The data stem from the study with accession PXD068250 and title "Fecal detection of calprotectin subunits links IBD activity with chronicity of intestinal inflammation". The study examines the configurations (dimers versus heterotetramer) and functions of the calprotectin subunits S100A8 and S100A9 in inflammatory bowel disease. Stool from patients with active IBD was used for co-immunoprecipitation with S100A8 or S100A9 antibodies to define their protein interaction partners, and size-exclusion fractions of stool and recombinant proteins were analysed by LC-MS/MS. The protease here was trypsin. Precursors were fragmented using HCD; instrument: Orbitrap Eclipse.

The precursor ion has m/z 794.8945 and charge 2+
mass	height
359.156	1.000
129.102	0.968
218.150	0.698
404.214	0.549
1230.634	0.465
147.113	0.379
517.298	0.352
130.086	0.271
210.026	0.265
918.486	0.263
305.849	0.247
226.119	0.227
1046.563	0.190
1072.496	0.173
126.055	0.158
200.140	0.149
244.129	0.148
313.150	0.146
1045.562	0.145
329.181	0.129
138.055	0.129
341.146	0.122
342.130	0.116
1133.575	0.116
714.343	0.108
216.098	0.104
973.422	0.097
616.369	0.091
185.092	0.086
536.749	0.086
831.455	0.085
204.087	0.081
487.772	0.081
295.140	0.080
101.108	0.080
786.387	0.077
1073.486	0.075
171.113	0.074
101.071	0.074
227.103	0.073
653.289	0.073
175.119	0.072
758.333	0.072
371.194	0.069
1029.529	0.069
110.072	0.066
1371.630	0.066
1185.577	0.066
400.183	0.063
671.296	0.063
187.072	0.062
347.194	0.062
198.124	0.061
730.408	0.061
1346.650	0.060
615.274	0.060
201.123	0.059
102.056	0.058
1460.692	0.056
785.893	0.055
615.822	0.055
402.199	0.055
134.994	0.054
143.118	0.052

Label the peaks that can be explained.
147.11 → y1 +K
218.15 → y2 +A
347.19 → y3 +E
404.21 → y4 +G
517.30 → y5 +L
616.37 → y6 +V
730.41 → y7 +N
831.46 → y8 +T
918.49 → y9 +S
1133.58 → y11 +SQ
1230.63 → y12 +P
615.82 → y12^2
1460.69 → y14 +DD
244.13 → b2 +KD
359.16 → b3 +D
671.30 → b6 +PSQ
758.33 → b7 +S
973.42 → b9 +TN
1072.50 → b10 +V
536.75 → b10^2
1185.58 → b11 +L
1371.63 → b13 +GE
129.10 → y1-18
130.09 → y1-17
200.14 → y2-18
201.12 → y2-17
329.18 → y3-18
1029.53 → y10-17
226.12 → b2-18
227.10 → b2-17
341.15 → b3-18
342.13 → b3-17
653.29 → b6-18
101.11 → a1
785.89 → p-18^2
786.39 → p-17^2
143.12 → internal LG-28
171.11 → internal LG
185.09 → internal PS
187.07 → internal GE
216.10 → internal SQ
295.14 → internal PSQ-18
313.15 → internal PSQ
371.19 → internal LGEA
400.18 → internal PSQS
402.20 → internal STNV
615.27 → internal PSQSTN
101.07 → Q immonium
102.06 → E immonium

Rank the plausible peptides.
KDDPSQSTNVLGEAK
Chance of being right: 0.99

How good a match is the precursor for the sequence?
The computed m/z is 794.8943; the error is therefore +0.3 ppm.

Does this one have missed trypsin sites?
Yes, 1: after K1.

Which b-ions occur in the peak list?
b2, b3, b6, b7, b9, b10, b11 and b13.

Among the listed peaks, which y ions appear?
y1, y2, y3, y4, y5, y6, y7, y8, y9, y11, y12 and y14.